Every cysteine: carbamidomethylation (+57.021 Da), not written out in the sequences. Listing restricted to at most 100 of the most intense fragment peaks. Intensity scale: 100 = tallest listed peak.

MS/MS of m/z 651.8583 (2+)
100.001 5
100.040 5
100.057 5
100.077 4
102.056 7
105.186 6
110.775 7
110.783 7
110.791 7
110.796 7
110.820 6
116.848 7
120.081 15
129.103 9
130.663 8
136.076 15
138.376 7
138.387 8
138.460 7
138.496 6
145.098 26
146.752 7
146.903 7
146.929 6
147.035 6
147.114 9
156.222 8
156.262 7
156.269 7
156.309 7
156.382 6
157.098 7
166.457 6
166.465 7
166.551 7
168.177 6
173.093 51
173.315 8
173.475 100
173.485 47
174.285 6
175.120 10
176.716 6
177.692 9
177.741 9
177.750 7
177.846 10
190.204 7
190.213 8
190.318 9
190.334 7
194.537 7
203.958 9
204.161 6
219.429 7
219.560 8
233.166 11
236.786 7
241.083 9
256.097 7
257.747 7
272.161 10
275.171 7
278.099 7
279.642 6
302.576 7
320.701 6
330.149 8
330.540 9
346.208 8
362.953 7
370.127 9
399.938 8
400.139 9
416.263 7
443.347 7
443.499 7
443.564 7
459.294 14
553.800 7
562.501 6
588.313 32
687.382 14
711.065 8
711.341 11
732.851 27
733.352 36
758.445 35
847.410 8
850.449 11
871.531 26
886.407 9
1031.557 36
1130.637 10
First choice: TAVCIDAILAQK, probability 99%
Mods: only the fixed ones; Formula: C56H99N15O18S; Theoretical neutral mass: 1301.7013 Da; Precursor error: +0.6 ppm; Intensity explained: 23%; Protein's organism: Nitratidesulfovibrio vulgaris; Observed mass: 1301.702 Da
What each peak is: 129.10 is y1-H2O, 145.10 is a2, 147.11 is y1, 173.09 is b2, 272.16 is b3, 275.17 is y2, 346.21 is y3, 459.29 is y4, 758.45 is y7, 871.53 is y8, 1031.56 is y9, 1130.64 is y10

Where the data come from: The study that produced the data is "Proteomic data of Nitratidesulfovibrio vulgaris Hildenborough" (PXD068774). Taxonomy: Nitratidesulfovibrio vulgaris str. Hildenborough. Conditions of this sample: strain: Hildenborough DSM 644; material: whole cell pellet; treatment: no sulfamethoxazole; dose: 0 µM; medium: hydrogen, acetate, sulfate; time: day 31, late stationary phase; extract: tryptic digest of crude extract. The proteins were cleaved with trypsin. Fragmentation was carried out by HCD, with Orbitrap Fusion as the instrument.